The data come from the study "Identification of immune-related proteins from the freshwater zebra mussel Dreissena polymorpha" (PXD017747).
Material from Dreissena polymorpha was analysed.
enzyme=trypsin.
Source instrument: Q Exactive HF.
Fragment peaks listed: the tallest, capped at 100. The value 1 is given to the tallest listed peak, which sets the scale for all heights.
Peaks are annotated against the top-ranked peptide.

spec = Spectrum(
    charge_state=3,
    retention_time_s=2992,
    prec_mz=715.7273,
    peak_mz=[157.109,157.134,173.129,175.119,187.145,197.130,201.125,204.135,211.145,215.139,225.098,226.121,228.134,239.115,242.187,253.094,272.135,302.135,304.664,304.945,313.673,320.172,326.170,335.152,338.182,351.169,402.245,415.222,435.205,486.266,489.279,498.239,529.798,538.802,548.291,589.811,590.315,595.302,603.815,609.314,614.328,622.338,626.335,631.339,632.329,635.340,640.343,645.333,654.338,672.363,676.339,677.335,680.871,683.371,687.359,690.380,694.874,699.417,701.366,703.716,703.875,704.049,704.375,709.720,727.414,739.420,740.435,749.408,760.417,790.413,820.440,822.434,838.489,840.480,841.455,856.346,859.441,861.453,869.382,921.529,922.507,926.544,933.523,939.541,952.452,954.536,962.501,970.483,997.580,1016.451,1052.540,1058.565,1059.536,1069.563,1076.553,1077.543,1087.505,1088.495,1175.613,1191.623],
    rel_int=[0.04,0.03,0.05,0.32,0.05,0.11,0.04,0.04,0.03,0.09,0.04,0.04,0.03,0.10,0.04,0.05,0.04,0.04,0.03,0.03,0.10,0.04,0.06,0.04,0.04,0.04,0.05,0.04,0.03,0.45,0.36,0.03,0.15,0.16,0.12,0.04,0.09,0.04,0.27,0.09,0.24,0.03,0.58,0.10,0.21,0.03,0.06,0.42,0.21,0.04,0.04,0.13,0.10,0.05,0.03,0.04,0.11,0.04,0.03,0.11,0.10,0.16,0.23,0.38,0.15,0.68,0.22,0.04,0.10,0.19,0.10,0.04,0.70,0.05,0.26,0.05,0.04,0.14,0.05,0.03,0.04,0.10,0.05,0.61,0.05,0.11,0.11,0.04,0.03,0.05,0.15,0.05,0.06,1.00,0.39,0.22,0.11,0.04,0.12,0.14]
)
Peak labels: b9 (1069.563), y7 (838.489), y6 (739.420), y8 (939.541), y5 (626.335), b4 (486.266), b11-18^2+ (645.333), parent-18^3+ (709.720), y4 (489.279), y1 (175.119), b10^2+ (603.815), b7 (841.455), b5 (614.328), b11^2+ (654.338), y9^2+ (538.802), b9-17 (1052.540), b6 (727.414), y9-18^2+ (529.798), y10 (1191.623), b12-18^2+ (694.874), b8 (954.536), int LT-18 (197.130), int HT (239.115), a8 (926.544), b14-17^2+ (820.440), y5^2+ (313.673), b12^2+ (703.875), b13^2+ (760.417), y5-17 (609.314), int LT (215.139), int DH (253.094), y3 (402.245), int TV-28 (173.129), int LT-28 (187.145), int HS (225.098), y2-17 (272.135), b10-17^2+ (595.302), int TV (201.125), y8-17 (922.507), y1-18 (157.109), int HTV (338.182), int HTV-18 (320.172), a6 (699.417), y8-18 (921.529), y12-17^2+ (701.366), int LN (228.134), y5-18^2+ (304.664)
Leading candidate: RLTDQLNLDHTVIHSINR, 90%
PTMs: none | Calculated monoisotopic mass: 2144.1450 Da | Precursor mass error: +7.0 ppm | Matched intensity: 68% | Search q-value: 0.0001 | From protein: Aminopeptidase (DPMN_193970, A0A9D3Y1E4) | Residues: 683-700 | Taxon: Dreissena polymorpha | Observed mass: 2144.160 Da | Order not shown by the fragments: R1-D4, I16-N17